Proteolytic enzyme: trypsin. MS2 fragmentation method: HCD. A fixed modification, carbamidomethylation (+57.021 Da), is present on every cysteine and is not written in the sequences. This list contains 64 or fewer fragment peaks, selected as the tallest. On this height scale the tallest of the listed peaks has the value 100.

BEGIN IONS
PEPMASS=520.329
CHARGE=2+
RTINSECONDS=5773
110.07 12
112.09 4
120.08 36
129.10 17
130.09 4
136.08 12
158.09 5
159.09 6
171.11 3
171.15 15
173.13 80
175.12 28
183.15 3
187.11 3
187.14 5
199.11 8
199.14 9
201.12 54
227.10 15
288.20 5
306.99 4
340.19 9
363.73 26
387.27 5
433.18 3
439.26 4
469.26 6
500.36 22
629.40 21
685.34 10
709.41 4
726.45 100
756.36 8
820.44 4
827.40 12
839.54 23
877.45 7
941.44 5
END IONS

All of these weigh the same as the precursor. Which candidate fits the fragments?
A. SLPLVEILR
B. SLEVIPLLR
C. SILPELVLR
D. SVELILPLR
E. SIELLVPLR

Answer: C, SILPELVLR. Matches (b and y ions) = 5 for A, 4 for B, 9 for C, 3 for D and 4 for E.

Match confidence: 99%
Annotation: y6 at 726.45; a2 at 173.13; b2 at 201.12; y1 at 175.12; y6²⁺ at 363.73; y7 at 839.54; y4 at 500.36; y5 at 629.40; int(PE) at 227.10; int(LPE) at 340.19; int(PE-CO) at 199.11; y3 at 387.27; y2 at 288.20; y1-NH3 at 158.09; int(PELV) at 439.26; imm R-NH3 at 112.09